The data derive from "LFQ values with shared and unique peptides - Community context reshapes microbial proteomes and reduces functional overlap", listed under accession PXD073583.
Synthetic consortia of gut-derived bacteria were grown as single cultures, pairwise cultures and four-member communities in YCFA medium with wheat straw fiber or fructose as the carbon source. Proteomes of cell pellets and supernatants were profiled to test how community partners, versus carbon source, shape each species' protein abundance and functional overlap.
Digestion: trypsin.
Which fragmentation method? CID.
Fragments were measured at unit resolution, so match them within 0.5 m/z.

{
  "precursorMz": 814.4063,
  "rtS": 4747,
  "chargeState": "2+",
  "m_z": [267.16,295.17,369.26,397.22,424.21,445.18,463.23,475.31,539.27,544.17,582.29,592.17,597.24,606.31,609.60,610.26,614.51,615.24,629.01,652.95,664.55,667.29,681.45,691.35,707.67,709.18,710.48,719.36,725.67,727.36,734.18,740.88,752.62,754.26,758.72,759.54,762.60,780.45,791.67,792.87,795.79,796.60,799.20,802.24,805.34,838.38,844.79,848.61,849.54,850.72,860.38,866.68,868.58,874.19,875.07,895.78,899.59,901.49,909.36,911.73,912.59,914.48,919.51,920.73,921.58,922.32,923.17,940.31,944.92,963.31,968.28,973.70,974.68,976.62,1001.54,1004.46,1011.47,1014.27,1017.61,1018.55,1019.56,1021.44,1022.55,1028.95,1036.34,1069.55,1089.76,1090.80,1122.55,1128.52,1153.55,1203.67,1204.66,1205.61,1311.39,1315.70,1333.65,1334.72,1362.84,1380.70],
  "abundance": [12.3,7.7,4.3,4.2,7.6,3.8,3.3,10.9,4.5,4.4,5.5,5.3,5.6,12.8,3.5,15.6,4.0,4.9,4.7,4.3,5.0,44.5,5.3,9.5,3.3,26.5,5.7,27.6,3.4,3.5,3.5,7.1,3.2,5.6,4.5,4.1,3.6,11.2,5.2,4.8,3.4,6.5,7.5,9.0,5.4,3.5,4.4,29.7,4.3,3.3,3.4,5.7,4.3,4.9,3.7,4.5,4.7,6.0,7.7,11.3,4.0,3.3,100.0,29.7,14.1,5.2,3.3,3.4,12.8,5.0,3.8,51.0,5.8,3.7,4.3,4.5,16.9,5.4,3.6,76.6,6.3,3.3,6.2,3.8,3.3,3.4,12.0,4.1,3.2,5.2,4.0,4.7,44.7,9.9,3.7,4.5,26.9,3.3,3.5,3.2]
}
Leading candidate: FFEN[Deamidated]AVAELMNLTK, 99%
Calculated monoisotopic mass: 1626.7963 Da; Share of listed intensity explained: 58%; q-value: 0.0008; Protein: M18 family aminopeptidase (SAMN02745229_02352, A0A1M5ZKM1); Protein positions: 335-348; Precursor neutral mass: 1626.798 Da
Matched peaks: y4 475.31; y5 606.31; y6 719.36; y7 848.61; y8 919.51; y9 1018.55; y10 1089.76; y11 1204.66; y12 1333.65; y12^2 667.29; b2 295.17; b3 424.21; b4 539.27; b5 610.26; b6 709.18; b7 780.45; b8 909.36; b9 1022.55; b10 1153.55; b12 1380.70; y8-18 901.49; y9-17 1001.54; y12-18 1315.70; b5-18 592.17; b6-18 691.35; b9-18 1004.46; a2 267.16; a5 582.29; y7 iso1 849.54; y9 iso1 1019.56; y10 iso1 1090.80; y11 iso1 1205.61; y12 iso1 1334.72